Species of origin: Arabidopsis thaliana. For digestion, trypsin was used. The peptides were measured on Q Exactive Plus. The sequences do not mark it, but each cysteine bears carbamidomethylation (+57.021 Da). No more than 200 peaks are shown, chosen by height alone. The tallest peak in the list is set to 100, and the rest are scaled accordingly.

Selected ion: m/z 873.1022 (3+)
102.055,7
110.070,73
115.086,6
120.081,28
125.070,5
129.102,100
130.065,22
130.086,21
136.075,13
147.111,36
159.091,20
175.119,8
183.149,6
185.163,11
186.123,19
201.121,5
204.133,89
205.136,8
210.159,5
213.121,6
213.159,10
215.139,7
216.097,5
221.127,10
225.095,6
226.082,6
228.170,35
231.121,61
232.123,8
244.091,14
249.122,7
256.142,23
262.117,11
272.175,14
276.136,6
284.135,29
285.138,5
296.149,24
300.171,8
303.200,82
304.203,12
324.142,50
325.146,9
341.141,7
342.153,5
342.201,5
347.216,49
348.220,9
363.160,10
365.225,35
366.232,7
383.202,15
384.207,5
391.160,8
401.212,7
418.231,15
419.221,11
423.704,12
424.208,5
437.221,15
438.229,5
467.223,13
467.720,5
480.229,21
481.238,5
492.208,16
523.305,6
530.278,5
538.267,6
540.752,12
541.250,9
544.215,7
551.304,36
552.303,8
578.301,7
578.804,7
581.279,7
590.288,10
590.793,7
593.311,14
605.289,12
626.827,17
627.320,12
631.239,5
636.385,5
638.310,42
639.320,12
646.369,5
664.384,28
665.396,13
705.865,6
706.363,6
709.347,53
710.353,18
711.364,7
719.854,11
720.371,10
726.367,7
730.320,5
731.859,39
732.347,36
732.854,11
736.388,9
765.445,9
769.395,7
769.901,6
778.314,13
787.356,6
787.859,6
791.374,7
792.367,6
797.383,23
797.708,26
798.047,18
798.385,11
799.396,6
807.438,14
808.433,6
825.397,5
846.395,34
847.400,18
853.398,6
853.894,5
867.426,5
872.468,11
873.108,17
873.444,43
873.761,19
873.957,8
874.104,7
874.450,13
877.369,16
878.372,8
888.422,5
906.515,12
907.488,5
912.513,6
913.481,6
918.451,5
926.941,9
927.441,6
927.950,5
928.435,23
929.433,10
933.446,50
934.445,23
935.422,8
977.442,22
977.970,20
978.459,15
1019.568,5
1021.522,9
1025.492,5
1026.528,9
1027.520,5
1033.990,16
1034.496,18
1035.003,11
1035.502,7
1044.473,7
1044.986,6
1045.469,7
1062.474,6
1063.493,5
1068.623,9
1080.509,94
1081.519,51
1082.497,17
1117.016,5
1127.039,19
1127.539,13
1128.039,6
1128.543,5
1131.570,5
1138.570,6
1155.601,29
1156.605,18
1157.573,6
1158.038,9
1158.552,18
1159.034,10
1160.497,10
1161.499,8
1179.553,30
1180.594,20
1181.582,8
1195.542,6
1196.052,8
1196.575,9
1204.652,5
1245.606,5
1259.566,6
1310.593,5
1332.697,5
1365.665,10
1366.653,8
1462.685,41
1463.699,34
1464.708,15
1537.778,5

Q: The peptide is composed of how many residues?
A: The peptide has 22 residues.

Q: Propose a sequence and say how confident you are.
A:
* VKHWITFNEPWVFSHAGYDVGK (0.99)

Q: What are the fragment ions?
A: y1-H2O 129.102, y10 1080.509, y2 204.133, y3 303.200, H immonium 110.070, y7 709.347, y10 isotope 1081.519, y9 933.446, int(HW) 324.142, b3-H2O 347.216, y6 638.310, y13 1462.685, y13^2 731.859, y1 147.111, b4 551.304, b3 365.225, b2 228.170, y8 846.395, y13 isotope 1463.699, y11 1179.553, b9 1155.601, int(PW) 284.135, F immonium 120.081, b5 664.384, int(HW-CO) 296.149, int(PW-CO) 256.142, y9 isotope 934.445, y17^2 977.442, y1-NH3 130.086, W immonium 159.091, y19^2 1127.039, y2-H2O 186.123, y7 isotope 710.353, b9 isotope 1156.605, y18^2 isotope 1034.496, y8 isotope 847.400, b10^2 626.827, y18^2 1033.990, int(TFNE) 492.208, int(PWV) 383.202, y13 2nd isotope 1464.708, y4 418.231, int(WI-CO) 272.175, int(NE) 244.091, y19^2 isotope 1127.539, Y immonium 136.075, y9^2 467.223, y10^2 540.752, y8^2 423.704, y3 isotope 304.203, int(FN) 262.117, b11^2 719.854, y18^2 2nd isotope 1035.003, y12 1365.665, int(TF-CO) 221.127, y11^2 590.288, y10^2 isotope 541.250, int(HW) isotope 325.146, b3-H2O isotope 348.220, b8 1026.528, b6 765.445, b19^2 1158.038, y16^2 926.941, b4 isotope 552.303, int(WI) 300.171, int(FNE) 391.160, y20^2 isotope 1196.052, y2 isotope 205.136, int(WIT) 401.212, y11-H2O^2 581.279, b9^2 isotope 578.804, int(IT) 215.139, E immonium 102.055, int(TF) 249.122, b9^2 578.301, b12^2 769.395, y11^2 isotope 590.793, int(NEP) 341.141, y18^2 3rd isotope 1035.502, y19^2 2nd isotope 1128.039, b12^2 isotope 769.901, y20^2 1195.542, y14-H2O^2 isotope 787.859, y14-H2O^2 787.356, y15^2 853.398, y16^2 isotope 927.441, y10-H2O 1062.474, b7 912.513, b9-NH3 1138.570, int(NE-H2O) 226.082, int(SH) 225.095, int(PW) isotope 285.138, y18-NH3^2 1025.492, y15^2 isotope 853.894, y8^2 isotope 424.208, int(NE-CO) 216.097, y16^2 2nd isotope 927.950, int(PWV) isotope 384.207, b5-H2O 646.369, b2-H2O 210.159, y19^2 3rd isotope 1128.543, b12 1537.778, y10-NH3 1063.493, p-NH3^3 867.426